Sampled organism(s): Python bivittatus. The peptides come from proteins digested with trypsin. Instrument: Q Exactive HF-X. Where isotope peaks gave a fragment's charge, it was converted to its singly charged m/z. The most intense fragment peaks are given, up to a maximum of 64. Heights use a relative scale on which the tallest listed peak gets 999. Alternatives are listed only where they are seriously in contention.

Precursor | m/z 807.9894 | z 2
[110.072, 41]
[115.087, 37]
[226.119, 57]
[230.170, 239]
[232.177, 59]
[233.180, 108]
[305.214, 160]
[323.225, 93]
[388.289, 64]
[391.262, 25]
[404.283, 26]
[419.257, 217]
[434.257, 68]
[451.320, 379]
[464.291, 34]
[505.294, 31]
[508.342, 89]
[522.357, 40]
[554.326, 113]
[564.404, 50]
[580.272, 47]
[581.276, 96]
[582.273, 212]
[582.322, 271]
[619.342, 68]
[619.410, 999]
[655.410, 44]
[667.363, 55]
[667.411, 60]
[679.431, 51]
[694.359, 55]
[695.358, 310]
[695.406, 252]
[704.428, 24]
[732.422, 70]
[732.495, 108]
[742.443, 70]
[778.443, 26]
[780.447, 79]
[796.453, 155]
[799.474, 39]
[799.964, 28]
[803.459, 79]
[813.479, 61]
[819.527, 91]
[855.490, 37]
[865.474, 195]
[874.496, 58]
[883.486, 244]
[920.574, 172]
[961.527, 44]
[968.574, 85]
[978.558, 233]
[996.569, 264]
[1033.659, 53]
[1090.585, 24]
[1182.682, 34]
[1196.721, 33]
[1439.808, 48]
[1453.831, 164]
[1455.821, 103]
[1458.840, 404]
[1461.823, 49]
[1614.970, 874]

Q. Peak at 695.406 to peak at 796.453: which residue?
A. The gap equals 101.047 and corresponds to threonine (T), which has a residue mass of 101.048.

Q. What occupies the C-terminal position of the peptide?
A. That is lysine (K).

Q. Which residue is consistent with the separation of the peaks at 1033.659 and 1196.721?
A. The step is 163.062; tyrosine (Y) has residue mass 163.063 and matches it.

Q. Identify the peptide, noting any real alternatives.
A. {"(+304.21)-NYITSLPAK(+304.21)": "confident, 99%"}

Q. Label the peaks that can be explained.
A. cleaved tag (305.21); a1 (391.26); b1 (419.26); y1 (451.32); y2 (522.36); a2 (554.33); b2 (582.32); y3 (619.41); a3 (667.41); b3 (695.41); y4 (732.50); b4-H2O (778.44); b4 (796.45); prec-NH3^2 (799.47); y5 (819.53); a5 (855.49); b5-H2O (865.47); b5 (883.49); y6 (920.57); a6 (968.57); b6-H2O (978.56); b6 (996.57); y7 (1033.66); y8 (1196.72); prec (1614.97)